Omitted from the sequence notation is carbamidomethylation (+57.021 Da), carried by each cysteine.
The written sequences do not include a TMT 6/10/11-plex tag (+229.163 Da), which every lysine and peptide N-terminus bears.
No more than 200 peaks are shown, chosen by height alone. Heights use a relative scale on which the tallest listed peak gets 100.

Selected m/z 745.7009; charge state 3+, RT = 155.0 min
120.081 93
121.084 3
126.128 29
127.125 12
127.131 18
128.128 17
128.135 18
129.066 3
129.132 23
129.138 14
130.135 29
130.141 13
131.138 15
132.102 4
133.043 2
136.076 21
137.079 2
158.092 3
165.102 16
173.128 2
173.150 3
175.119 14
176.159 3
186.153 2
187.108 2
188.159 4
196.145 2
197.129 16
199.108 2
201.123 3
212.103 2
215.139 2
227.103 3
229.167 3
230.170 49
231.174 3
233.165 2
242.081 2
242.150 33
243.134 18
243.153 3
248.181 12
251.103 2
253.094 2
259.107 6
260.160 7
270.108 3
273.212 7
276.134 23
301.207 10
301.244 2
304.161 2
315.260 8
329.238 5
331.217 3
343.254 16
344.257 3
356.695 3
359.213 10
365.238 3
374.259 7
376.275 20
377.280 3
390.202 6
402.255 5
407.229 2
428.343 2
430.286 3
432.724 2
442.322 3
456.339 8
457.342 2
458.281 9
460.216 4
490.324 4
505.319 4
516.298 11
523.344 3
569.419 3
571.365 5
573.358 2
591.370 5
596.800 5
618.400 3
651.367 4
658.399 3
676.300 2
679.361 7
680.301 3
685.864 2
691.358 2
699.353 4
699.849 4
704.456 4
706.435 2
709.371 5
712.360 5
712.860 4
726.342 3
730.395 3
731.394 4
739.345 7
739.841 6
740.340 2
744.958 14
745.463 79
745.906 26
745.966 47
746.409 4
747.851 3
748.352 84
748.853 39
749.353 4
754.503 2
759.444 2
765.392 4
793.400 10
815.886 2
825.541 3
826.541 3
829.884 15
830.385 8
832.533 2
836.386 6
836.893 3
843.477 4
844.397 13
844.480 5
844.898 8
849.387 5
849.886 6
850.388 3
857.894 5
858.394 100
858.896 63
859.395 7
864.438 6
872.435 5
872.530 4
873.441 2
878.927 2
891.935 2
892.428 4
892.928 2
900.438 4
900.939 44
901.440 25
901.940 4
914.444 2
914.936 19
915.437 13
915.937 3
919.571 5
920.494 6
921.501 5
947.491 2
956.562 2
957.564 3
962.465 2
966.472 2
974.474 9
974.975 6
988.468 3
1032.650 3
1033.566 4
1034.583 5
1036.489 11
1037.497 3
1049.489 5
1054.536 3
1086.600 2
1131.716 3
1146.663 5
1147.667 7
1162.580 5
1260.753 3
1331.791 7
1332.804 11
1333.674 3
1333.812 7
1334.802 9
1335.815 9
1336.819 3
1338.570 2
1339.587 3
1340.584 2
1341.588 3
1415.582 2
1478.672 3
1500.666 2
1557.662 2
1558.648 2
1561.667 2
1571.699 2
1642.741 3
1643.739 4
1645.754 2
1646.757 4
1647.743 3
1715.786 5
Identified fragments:
mz,ion
132.10,y1 +I
260.16,y2 +Q
407.23,y3 +F
301.21,b1 +A
402.26,b2 +T
516.30,b3 +N
679.36,b4 +Y
793.40,b5 +N
864.44,b6 +A
1036.49,b8 +GD
596.80,b9^2+ +R
748.35,b12^2+ +STD
829.88,b13^2+ +Y
1715.79,b14 +G
858.39,b14^2+
914.94,b15^2+ +I
988.47,b16^2+ +F
242.15,y2-H2O
243.13,y2-NH3
390.20,y3-NH3
1478.67,b12-NH3
739.35,b12-H2O^2+
849.39,b14-H2O^2+
273.21,a1
374.26,a2
651.37,a4
129.07,internal AG
276.13,internal FQ
460.22,internal DRST
120.08,imm F
136.08,imm Y
230.17,intact tag
126.13,reporter
127.13,reporter
127.13,reporter
128.13,reporter
128.14,reporter
129.13,reporter
129.14,reporter
130.14,reporter
130.14,reporter
131.14,reporter
121.08,imm F isotope
137.08,imm Y isotope
231.17,intact tag isotope
243.15,y2-H2O isotope
739.84,b12-H2O^2+ isotope
740.34,b12-H2O^2+ 2nd isotope
748.85,b12^2+ isotope
749.35,b12^2+ 2nd isotope
830.39,b13^2+ isotope
849.89,b14-H2O^2+ isotope
850.39,b14-H2O^2+ 2nd isotope
858.90,b14^2+ isotope
859.40,b14^2+ 2nd isotope
915.44,b15^2+ isotope
915.94,b15^2+ 2nd isotope
1037.50,b8 isotope
Candidate: ATNYNAGDRSTDYGIFQI
Confidence: 99%
Chemical formula: C95[13C]4H148N25[15N]O33
Monoisotopic mass: 2234.0807 Da
Error: +0.1 ppm
Explained intensity: 54%
Bonds covered: 14 of 17
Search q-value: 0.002
Protein: Lysozyme C (LYZ, P61626)
Species: Homo sapiens
Neutral mass: 2234.081 Da
Termini: one end was not made by the enzyme
Residues whose order the peaks leave open: G7-D8, S10-D12

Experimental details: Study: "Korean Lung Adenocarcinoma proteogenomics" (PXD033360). Derived from Homo sapiens. Sample details: material: lung tissue; clinical group: never-smoker lung adenocarcinoma without EGFR or ALK alteration; extract: tryptic peptides, high-pH reversed-phase fraction, global proteome; fraction: 10. The sample was digested using trypsin. The fragmentation method was HCD, and the measurements were made on Q Exactive.